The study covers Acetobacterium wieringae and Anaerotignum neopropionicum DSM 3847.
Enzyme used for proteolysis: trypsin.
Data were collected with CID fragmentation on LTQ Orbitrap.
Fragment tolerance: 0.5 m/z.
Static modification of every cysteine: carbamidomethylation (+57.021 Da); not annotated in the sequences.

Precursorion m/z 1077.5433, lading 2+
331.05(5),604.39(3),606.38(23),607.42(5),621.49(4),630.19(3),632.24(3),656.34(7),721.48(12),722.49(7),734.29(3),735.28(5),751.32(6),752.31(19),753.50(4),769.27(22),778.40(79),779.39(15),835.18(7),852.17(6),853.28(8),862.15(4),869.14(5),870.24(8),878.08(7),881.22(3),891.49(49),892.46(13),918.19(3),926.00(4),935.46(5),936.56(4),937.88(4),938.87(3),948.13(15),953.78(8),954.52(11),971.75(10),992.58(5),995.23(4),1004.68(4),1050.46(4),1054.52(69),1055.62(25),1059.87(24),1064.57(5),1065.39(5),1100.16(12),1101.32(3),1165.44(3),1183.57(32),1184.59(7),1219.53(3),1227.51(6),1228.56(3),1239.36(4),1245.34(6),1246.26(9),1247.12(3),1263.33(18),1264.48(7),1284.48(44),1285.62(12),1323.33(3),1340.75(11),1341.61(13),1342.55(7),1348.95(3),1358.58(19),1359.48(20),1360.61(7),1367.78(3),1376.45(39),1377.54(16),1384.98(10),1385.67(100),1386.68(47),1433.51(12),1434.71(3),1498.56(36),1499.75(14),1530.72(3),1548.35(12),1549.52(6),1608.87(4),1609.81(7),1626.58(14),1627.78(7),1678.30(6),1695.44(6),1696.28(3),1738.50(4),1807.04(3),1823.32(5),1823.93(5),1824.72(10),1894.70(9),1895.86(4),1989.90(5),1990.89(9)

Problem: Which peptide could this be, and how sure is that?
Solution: GNLDQQITTEYLGDFQAIK (confident)

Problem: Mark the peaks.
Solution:
331.05	y3
606.38	y5
607.42	y5 13C
656.34	b6
721.48	y6
722.49	y6 13C
751.32	b7-H2O
752.31	b7-NH3
753.50	b7-NH3 13C
769.27	b7
778.40	y7
779.39	y7 13C
852.17	b8-H2O
853.28	b8-NH3
870.24	b8
878.08	y15^2+
891.49	y8
892.46	y8 13C
935.46	y16^2+
954.52	b9-NH3
1054.52	y9
1055.62	y9 13C
1165.44	y10-H2O
1183.57	y10
1184.59	y10 13C
1245.34	b11-H2O
1263.33	b11
1264.48	b11 13C
1284.48	y11
1285.62	y11 13C
1358.58	b12-H2O
1359.48	b12-NH3
1360.61	b12-NH3 13C
1376.45	b12
1377.54	b12 13C
1385.67	y12
1386.68	y12 13C
1433.51	b13
1434.71	b13 13C
1498.56	y13
1499.75	y13 13C
1530.72	b14-H2O
1608.87	y14-H2O
1609.81	y14-NH3
1626.58	y14
1627.78	y14 13C
1823.93	b16
1894.70	b17
1895.86	b17 13C
1989.90	b18-H2O
1990.89	b18-NH3